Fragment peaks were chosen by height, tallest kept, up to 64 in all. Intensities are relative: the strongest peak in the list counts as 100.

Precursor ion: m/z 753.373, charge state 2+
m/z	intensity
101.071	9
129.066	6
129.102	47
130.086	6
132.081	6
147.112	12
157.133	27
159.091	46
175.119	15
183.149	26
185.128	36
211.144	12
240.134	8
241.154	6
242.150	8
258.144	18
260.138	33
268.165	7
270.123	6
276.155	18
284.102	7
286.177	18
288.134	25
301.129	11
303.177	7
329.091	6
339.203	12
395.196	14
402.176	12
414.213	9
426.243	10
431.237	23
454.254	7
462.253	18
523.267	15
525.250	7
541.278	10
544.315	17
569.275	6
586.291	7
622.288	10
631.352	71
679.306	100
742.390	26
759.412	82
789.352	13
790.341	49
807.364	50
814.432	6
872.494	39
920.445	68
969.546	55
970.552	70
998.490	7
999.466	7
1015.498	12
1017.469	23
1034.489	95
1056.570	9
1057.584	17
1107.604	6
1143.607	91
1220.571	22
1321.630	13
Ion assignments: 101.071 -> immonium Q | 129.102 -> y1-H2O | 130.086 -> y1-NH3 | 147.112 -> y1 | 157.133 -> a2 | 159.091 -> immonium W | 185.128 -> b2 | 242.150 -> int LQ | 258.144 -> y2-H2O | 260.138 -> int TW-CO | 268.165 -> b3-H2O | 270.123 -> int TW-H2O | 276.155 -> y2 | 286.177 -> b3 | 288.134 -> int TW | 301.129 -> int WN | 402.176 -> int TWN | 414.213 -> int WNL | 462.253 -> y4 | 569.275 -> b5-NH3 | 586.291 -> b5 | 622.288 -> y5 | 679.306 -> y6 | 789.352 -> y7-H2O | 790.341 -> y7-NH3 | 807.364 -> y7 | 920.445 -> y8 | 1017.469 -> y9-NH3 | 1034.489 -> y9 | 1220.571 -> y10 | 1321.630 -> y11
Top candidate: LATWNLQGC(cam)SVEK
Certainty: 0.99
Formula: C65H104N18O21S
Calculated mass: 1504.7344 Da
Cleavages seen: 10 of 12
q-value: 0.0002

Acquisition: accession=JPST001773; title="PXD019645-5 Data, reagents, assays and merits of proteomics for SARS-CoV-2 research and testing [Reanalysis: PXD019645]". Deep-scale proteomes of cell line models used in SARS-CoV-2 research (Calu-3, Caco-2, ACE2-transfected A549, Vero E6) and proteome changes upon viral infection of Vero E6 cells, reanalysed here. The enzyme used for digestion was trypsin. Spectrometer: Orbitrap Fusion Lumos.